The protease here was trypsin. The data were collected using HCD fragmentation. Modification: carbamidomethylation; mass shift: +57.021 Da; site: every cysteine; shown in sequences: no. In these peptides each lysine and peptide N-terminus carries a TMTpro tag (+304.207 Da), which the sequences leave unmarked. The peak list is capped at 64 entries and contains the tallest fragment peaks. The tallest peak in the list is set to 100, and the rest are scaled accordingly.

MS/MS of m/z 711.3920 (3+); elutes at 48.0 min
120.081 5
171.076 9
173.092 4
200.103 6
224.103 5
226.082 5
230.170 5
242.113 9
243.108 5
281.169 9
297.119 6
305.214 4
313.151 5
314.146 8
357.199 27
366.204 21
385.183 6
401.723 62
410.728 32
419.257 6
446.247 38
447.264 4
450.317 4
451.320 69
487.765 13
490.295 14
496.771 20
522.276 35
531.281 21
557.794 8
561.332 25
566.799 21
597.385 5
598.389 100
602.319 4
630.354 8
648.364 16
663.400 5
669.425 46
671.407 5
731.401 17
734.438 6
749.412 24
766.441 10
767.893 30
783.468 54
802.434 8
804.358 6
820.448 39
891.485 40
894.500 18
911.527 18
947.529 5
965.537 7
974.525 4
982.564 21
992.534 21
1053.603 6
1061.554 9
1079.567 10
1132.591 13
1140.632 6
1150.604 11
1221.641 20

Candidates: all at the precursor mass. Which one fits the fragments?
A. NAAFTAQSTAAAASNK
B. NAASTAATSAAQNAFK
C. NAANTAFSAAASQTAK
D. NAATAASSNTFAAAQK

Choice B, NAASTAATSAAQNAFK.

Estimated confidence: confident, 99%
Matched peaks: y1 (451.320); y2 (598.389); y3 (669.425); y4 (783.468); y5 (911.527); y6 (982.564); y7 (1053.603); y8 (1140.632); b1 (419.257); b2 (490.295); b3 (561.332); b4 (648.364); b5 (749.412); b6 (820.448); b7 (891.485); b8 (992.534); b9 (1079.567); b10 (1150.604); b11 (1221.641); y4-NH3 (766.441); y5-NH3 (894.500); y6-NH3 (965.537); b4-H2O (630.354); b5-H2O (731.401); b6-H2O (802.434); b8-H2O (974.525); b9-H2O (1061.554); b10-H2O (1132.591); int(TA) (173.092); int(AQ) (200.103); int(QN) (243.108); int(AQN) (314.146); int(AAQN) (385.183); immonium F (120.081); whole tag (305.214)